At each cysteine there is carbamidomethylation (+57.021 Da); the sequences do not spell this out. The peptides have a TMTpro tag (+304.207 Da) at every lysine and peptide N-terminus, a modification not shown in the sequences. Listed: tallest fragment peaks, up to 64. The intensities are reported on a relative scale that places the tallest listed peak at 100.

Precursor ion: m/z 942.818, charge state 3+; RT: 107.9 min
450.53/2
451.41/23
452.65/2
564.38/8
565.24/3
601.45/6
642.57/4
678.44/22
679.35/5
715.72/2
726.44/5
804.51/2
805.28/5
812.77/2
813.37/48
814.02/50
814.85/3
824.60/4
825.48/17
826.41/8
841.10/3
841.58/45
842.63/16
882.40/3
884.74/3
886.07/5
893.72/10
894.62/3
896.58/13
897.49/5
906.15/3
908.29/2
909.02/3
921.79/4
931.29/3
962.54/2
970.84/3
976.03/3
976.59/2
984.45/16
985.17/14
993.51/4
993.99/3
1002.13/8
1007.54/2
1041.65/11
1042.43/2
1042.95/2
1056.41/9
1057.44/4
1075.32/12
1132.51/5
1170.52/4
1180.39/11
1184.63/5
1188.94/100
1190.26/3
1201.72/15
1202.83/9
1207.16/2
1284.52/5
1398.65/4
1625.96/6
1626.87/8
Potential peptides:
1) SGNYVACGGLDNICSIYNLK [firm]
Chemical formula: C110[13C]14H198N28[15N]4O38S2
Bonds covered: 13 of 19
Neutral mass: 2825.432 Da
Fragment assignments: [(1188.94, "b19 2+"), (813.37, "b13 2+"), (841.58, "y4"), (451.41, "y1"), (678.44, "y3"), (825.48, "b5"), (842.63, "y4 isotope"), (984.45, "b16-H2O 2+"), (1201.72, "y7"), (896.58, "b6"), (1075.32, "b17 2+"), (1041.65, "y6"), (893.72, "b14 2+"), (1202.83, "y7 isotope"), (1056.41, "b7"), (826.41, "b5 isotope"), (564.38, "y2"), (601.45, "y7 2+"), (1625.96, "b13"), (679.35, "y3 isotope"), (886.07, "y13 2+"), (1184.63, "y7-NH3"), (897.49, "b6 isotope"), (726.44, "b4"), (1398.65, "b11"), (824.60, "y4-NH3"), (642.57, "b10 2+"), (1057.44, "b7 isotope"), (1170.52, "b9"), (565.24, "y2 isotope"), (804.51, "b13-H2O 2+")]

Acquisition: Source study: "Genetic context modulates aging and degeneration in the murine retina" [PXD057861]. Organism of origin: Mus musculus. Recorded for this sample: material: retina; mixed conditions: nine mouse strains at 4, 12 and 18 months, both sexes, plus pooled carrier channel. The proteins underwent trypsin digestion. Fragment spectra were generated by CID and measured on Orbitrap Eclipse. Expect fragment mass errors of up to 0.5 m/z.